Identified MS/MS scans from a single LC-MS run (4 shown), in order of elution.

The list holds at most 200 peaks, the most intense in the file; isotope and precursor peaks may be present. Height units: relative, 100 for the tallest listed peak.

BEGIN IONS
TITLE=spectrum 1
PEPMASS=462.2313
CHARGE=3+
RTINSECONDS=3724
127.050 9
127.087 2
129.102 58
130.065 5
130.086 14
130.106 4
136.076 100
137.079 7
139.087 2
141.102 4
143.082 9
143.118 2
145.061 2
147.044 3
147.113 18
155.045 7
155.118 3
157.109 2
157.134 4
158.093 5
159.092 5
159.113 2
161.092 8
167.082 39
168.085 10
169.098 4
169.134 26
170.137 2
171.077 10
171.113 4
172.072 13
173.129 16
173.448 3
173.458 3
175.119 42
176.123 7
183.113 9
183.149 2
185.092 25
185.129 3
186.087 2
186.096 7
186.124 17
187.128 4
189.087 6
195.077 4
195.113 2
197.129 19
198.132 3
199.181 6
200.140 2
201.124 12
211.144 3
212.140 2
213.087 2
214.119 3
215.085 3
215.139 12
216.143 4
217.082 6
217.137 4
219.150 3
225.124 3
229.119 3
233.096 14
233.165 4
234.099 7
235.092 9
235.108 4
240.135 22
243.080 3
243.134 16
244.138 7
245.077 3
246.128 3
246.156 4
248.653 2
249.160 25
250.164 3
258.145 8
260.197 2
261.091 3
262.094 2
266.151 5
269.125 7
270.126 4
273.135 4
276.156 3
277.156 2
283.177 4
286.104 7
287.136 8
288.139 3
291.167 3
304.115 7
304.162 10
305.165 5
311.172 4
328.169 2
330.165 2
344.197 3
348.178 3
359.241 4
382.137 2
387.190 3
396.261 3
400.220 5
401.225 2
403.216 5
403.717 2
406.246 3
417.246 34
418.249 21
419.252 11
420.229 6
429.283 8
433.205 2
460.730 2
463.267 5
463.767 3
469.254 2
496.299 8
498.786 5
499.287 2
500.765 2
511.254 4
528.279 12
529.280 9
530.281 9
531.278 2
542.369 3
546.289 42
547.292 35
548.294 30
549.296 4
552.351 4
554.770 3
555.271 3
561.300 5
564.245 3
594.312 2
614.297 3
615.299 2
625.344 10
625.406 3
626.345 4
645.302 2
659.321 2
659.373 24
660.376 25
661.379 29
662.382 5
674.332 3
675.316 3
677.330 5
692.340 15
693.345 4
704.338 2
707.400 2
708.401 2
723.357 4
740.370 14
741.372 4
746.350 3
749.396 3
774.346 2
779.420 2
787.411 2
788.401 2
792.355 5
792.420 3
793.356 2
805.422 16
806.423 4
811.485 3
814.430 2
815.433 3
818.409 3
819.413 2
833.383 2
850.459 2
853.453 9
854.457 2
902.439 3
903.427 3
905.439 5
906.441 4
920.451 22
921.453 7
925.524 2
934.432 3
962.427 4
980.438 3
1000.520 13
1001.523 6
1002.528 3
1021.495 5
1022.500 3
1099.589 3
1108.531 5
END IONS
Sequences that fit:
1. YLSTDLMREEK 99%
Marked peaks:
ion	m/z
Imm-Y	136.076
y1-H2O	129.102
a2	249.160
y7	920.451
y1	147.113
y6	805.422
y5	692.340
y1-NH3	130.086
y2-H2O	258.145
y7 M+1	921.453
int. STD-H2O	286.104
Imm-Y M+1	137.079
int. STD	304.115
y6^2	403.216
y4	561.300
y9	1108.531
y8	1021.495
y6 M+1	806.423
y1-H2O M+1	130.106
y5 M+1	693.345
y8^2	511.254
y9^2	554.770
y2	276.156
y9^2 M+1	555.271
y3-H2O	387.190
y5-NH3	675.316
a2 M+1	250.164
y8 M+1	1022.500
y7-H2O	902.439
y7-NH3	903.427
y5-H2O	674.332
y6-NH3	788.401
y6-H2O	787.411
y6^2 M+1	403.717
int. TDL	330.165
b2	277.156

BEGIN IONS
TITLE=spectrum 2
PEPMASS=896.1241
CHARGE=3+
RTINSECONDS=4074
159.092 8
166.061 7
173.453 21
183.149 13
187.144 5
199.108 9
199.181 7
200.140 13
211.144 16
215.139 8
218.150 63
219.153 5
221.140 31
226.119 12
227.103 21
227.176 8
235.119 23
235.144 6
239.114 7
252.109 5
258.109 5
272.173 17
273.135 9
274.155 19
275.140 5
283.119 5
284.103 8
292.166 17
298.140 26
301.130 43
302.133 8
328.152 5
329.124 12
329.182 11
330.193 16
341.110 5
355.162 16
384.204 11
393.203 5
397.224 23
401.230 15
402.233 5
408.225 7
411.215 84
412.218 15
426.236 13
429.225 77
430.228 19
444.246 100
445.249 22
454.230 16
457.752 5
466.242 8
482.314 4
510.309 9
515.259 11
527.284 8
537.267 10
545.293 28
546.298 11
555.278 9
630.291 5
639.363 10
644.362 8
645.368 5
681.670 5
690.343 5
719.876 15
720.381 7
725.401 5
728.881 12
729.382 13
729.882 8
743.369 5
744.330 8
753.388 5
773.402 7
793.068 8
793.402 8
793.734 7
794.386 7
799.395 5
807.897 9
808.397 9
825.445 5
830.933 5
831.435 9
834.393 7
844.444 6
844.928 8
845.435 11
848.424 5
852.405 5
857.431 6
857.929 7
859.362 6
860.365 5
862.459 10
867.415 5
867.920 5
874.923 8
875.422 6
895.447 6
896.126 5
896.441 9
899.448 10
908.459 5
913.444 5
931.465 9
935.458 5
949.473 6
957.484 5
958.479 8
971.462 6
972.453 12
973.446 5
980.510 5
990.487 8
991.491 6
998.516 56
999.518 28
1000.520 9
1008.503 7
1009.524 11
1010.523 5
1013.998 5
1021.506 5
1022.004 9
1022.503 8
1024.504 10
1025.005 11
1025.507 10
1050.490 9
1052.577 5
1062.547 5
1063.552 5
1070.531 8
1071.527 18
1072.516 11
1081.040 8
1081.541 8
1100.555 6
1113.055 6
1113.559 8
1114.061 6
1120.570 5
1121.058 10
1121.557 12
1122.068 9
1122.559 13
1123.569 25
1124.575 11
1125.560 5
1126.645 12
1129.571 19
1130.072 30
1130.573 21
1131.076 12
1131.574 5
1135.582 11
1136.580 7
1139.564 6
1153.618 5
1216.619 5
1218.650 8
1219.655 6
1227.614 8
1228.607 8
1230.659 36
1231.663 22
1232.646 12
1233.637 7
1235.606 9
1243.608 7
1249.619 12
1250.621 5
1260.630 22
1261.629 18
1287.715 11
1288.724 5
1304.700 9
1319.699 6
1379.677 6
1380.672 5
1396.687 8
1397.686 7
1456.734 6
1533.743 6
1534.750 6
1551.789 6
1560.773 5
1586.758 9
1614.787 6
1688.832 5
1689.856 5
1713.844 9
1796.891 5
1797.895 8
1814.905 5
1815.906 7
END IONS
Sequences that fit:
1. KYHPIWLNTHFNHPQEVTPEAK 99%
Marked peaks:
ion	m/z
y4	444.246
b3-H2O	411.215
b3	429.225
y2	218.150
y9	998.516
int. YH	301.130
y19^2 M+1	1130.072
y5	545.293
y9 M+1	999.518
int. PEA	298.140
int. PIW	397.224
int. HP	235.119
y4 M+1	445.249
y19^2 M+2	1130.573
int. PE	227.103
y19^2	1129.571
b3 M+1	430.228
b2-H2O	274.155
b2	292.166
int. PQE	355.162
int. PQEV	454.230
int. PI	211.144
b3-H2O M+1	412.218
a3	401.230
y4-H2O	426.236
y2-H2O	200.140
int. PI-CO	183.149
int. PQ	226.119
y11	1249.619
y19^2 M+3	1131.076
y19-NH3^2 M+1	1121.557
y10	1135.582
b13^2 M+1	845.435
int. WLNT	515.259
y17^2 M+1	1025.005
y3-H2O	329.182
y5 M+1	546.298
b5	639.363
y19-NH3^2	1121.058
y17^2 M+2	1025.507
y17^2	1024.504
int. PQEVT	555.278
int. PIWL	510.309
y9 M+2	1000.520
int. YH-CO	273.135
b16^2	1022.004
int. TP	199.108
y16^2	931.465
y19-NH3^2 M+2	1122.068
int. YH M+1	302.133
y18^2 M+1	1081.541
y12	1396.687
b16^2 M+1	1022.503
b18-H2O^2 M+1	1113.559
y15^2	874.923
int. LNTH	466.242
b13^2	844.928
Imm-W	159.092
y5-H2O	527.284
y18^2	1081.040
y6	644.362
int. TH	239.114
y12 M+1	1397.686
y7	773.402
y10 M+1	1136.580
y13	1533.743
b12	1551.789
b18-H2O^2	1113.055
y13 M+1	1534.750
b18-H2O^2 M+2	1114.061
y15^2 M+1	875.422
b15^2	957.484
p^3	896.126
int. PIWLNT	725.401
b13	1688.832
b6	825.445
y11 M+1	1250.621
int. QE	258.109
y2 M+1	219.153
b9	1153.618
a3 M+1	402.233
b2-NH3	275.140
y9-H2O	980.510
y19^3	753.388
y6 M+1	645.368
int. NH	252.109
int. TPE	328.152
b8	1052.577
y19-H2O^2	1120.570

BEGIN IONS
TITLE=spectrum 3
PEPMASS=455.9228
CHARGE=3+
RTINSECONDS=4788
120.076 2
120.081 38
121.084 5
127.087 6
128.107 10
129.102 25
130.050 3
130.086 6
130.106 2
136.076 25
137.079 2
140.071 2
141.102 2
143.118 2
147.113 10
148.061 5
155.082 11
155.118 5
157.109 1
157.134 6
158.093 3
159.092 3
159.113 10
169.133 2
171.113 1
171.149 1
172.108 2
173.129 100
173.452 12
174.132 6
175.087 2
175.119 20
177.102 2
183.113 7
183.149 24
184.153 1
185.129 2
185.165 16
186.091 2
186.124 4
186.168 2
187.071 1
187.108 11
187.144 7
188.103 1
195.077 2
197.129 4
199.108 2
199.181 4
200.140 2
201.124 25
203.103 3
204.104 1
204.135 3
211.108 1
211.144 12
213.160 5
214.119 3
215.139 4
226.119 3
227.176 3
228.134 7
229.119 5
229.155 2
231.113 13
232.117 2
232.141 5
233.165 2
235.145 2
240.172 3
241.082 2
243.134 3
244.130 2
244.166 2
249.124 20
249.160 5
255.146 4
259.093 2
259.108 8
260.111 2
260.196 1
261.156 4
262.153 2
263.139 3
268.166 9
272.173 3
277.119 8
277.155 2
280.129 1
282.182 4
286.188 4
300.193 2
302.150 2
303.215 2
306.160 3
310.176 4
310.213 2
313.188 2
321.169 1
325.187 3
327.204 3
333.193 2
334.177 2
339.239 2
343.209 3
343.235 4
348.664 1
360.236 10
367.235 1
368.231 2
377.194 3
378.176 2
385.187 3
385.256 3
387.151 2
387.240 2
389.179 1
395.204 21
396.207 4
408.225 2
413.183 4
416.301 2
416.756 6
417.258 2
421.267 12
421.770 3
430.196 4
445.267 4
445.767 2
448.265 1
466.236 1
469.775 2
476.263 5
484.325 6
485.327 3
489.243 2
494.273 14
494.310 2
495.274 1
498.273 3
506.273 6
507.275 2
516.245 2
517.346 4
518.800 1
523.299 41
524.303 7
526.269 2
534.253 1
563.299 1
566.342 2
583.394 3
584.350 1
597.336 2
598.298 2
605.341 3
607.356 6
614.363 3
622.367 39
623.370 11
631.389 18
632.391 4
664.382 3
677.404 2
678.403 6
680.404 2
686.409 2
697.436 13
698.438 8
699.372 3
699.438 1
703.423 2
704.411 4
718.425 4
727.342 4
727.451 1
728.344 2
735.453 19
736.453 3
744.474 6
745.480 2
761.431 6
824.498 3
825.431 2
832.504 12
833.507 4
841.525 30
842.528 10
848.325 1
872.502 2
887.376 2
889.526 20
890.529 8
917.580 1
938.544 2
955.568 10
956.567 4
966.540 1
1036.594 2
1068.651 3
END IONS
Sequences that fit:
1. TVEFGPLVYGRK 99%
Marked peaks:
ion	m/z
a2	173.129
y4	523.299
y5	622.367
Imm-F	120.081
y1-H2O	129.102
Imm-Y	136.076
b2	201.124
int. PL-CO	183.149
int. EF-CO	249.124
y8	889.526
y6	735.453
int. LV-CO	185.165
int. PL	211.144
y7	832.504
int. GP	155.082
y5 M+1	623.370
y3	360.236
y1	147.113
int. GPL	268.166
int. EF-H2O	259.108
y8 M+1	890.529
int. EF	277.119
y4 M+1	524.303
b2-H2O	183.113
a2 M+1	174.132
int. GP-CO	127.087
y1-NH3	130.086
y4-NH3	506.273
y7^2	416.756
int. VE	229.119
int. LV	213.160
Imm-F M+1	121.084
int. VYGR	476.263
y2-NH3	286.188
y8^2	445.267
y7 M+1	833.507
y6-NH3	718.425
y5-NH3	605.341
y3-NH3	343.209
int. VY	263.139
int. YGR	377.194
y6 M+1	736.453
int. LV-CO M+1	186.168
y2	303.215
y7^2 M+1	417.258
y3-NH3^2	172.108
int. EF-H2O M+1	260.111
int. VY-CO	235.145
y8^2 M+1	445.767
y9	1036.594
y4^2	262.153
y4-NH3 M+1	507.275
y6^2	368.231
y8-NH3	872.502
int. FGP	302.150
b5-H2O	516.245
y1-H2O M+1	130.106
int. PLV	310.213
Imm-Y M+1	137.079
y9^2	518.800
b5	534.253
int. VE-H2O	211.108
int. PL-CO M+1	184.153
int. GPLV	367.235

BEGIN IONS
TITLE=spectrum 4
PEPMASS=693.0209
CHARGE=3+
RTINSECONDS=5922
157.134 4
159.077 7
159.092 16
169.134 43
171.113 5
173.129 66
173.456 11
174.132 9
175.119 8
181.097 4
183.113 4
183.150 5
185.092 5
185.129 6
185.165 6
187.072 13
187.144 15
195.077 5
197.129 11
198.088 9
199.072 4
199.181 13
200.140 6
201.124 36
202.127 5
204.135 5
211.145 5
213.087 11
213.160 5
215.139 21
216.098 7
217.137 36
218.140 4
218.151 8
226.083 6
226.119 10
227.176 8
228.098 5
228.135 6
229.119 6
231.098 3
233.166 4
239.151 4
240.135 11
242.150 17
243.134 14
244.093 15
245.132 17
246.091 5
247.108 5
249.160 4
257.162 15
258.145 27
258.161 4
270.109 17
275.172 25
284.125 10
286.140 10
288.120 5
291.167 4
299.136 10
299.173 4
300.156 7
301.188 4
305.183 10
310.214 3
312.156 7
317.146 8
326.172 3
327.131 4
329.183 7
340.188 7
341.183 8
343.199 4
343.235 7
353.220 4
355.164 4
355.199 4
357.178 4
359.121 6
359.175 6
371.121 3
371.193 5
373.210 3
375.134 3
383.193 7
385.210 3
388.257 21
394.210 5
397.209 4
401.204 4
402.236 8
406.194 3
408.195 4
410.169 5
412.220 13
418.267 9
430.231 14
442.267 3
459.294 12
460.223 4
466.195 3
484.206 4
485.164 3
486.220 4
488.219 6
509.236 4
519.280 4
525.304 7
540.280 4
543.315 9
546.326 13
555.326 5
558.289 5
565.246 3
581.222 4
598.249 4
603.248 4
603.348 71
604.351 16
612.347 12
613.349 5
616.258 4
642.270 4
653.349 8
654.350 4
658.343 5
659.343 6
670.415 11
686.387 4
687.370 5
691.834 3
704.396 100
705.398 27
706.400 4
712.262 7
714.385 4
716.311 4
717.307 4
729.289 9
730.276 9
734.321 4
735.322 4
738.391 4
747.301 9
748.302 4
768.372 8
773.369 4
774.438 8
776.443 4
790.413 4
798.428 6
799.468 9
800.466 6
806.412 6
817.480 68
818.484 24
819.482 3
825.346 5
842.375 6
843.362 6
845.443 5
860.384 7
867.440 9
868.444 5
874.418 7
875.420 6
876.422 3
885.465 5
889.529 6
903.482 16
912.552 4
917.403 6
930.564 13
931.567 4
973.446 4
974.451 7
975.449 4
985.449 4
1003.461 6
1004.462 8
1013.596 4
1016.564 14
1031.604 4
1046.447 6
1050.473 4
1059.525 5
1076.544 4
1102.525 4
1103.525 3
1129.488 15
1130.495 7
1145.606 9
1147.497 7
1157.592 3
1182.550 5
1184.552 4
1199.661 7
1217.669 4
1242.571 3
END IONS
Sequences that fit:
1. LMNEDGSLGETLLTGSALQK 99%
Marked peaks:
ion	m/z
y7	704.396
y6	603.348
y8	817.480
a2	217.137
y7 M+1	705.398
y2-NH3	258.145
y2	275.172
y8 M+1	818.484
y3	388.257
b2	245.132
int. GET-H2O	270.109
y6 M+1	604.351
y2-H2O	257.162
b11-H2O	1129.488
y5	546.326
y9	930.564
y4	459.294
b7-NH3	730.276
b7	747.301
y8-H2O	799.468
int. GSA-H2O	198.088
b7-H2O	729.289
int. TGSA	317.146
b11-H2O M+1	1130.495
int. GSA	216.098
b8	860.384
y12-H2O	1199.661
b11	1147.497
int. GSAL	329.183
int. LGE	300.156
b10	1046.447
b8-NH3	843.362
int. NED	359.121
b4	488.219
b3	359.175
y8-H2O M+1	800.466
b9	917.403
b8-H2O	842.375
int. GET	288.120
y7-NH3	687.370
y9 M+1	931.567
b5	603.248
y12	1217.669
b7 M+1	748.302
y7-H2O	686.387
int. LGET	401.204
y9-H2O	912.552
y10-H2O	1013.596
a2 M+1	218.140
y10	1031.604
y7 M+2	706.400
a4	460.223
b12-H2O	1242.571
int. MNE	375.134
y8 M+2	819.482
y4-NH3	442.267

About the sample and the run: Sample species: Fusobacterium nucleatum subsp. nucleatum ATCC 23726. Digest: trypsin. The measurements used Orbitrap Fusion as the mass spectrometer and HCD for fragmentation.